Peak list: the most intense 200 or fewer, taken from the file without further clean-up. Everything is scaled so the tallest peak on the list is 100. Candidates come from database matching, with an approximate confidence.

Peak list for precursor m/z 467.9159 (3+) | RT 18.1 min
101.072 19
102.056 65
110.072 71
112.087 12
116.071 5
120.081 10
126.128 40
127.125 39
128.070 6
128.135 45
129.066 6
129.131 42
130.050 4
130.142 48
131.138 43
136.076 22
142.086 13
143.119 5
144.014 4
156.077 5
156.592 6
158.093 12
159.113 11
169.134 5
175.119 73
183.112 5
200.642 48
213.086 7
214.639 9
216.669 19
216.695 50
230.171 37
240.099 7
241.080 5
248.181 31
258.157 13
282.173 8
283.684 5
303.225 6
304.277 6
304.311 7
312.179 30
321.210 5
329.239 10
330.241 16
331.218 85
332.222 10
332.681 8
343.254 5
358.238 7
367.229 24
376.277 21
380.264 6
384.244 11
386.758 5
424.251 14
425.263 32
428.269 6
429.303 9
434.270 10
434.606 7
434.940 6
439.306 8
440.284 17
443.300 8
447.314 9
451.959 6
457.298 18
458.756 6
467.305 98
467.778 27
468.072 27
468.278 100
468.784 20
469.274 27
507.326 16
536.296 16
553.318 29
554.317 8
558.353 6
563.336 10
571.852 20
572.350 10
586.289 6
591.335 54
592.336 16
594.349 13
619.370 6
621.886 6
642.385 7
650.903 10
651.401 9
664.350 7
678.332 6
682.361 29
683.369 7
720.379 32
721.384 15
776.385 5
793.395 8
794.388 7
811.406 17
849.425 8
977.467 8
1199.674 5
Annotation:
| m/z | ion |
|---|---|
| 175.119 | y1 |
| 312.179 | y2 |
| 156.592 | y2++ |
| 425.263 | y3 |
| 553.318 | y4 |
| 682.361 | y5 |
| 811.406 | y6 |
| 331.218 | b1 |
| 428.269 | b2 |
| 591.335 | b3 |
| 720.379 | b4 |
| 849.425 | b5 |
| 158.093 | y1-NH3 |
| 536.296 | y4-NH3 |
| 664.350 | y5-H2O |
| 332.681 | y5-H2O++ |
| 793.395 | y6-H2O |
| 794.388 | y6-NH3 |
| 303.225 | a1 |
| 563.336 | a3 |
| 101.072 | Q immonium |
| 102.056 | E immonium |
| 110.072 | H immonium |
| 112.087 | R-NH3 immonium |
| 136.076 | Y immonium |
| 230.171 | whole tag |
| 126.128 | reporter ion |
| 127.125 | reporter ion |
| 128.135 | reporter ion |
| 129.131 | reporter ion |
| 130.142 | reporter ion |
| 131.138 | reporter ion |
| 332.222 | b1 isotope |
| 554.317 | y4 isotope |
| 592.336 | b3 isotope |
| 683.369 | y5 isotope |
| 721.384 | b4 isotope |
Leading candidate: [TMT6plex]-TPYEEQLHR
Confidence in the match: 99%
Alternatives: none close
PTMs: a TMT 6/10/11-plex tag on the N-terminus; Chemical formula: C59[13C]4H97N16[15N]O19; Calculated mass: 1400.7251 Da; Intensity explained: 51%; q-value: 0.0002; Neutral mass: 1400.726 Da

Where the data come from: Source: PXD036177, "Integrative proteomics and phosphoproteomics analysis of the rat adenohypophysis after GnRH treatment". The sample was obtained from Rattus norvegicus. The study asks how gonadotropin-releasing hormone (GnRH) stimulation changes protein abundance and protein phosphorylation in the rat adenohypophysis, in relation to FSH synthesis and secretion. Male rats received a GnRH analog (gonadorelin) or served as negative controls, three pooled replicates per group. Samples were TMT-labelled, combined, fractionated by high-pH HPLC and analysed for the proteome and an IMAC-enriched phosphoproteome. The proteins were cleaved with trypsin. Acquired on Q Exactive HF with HCD.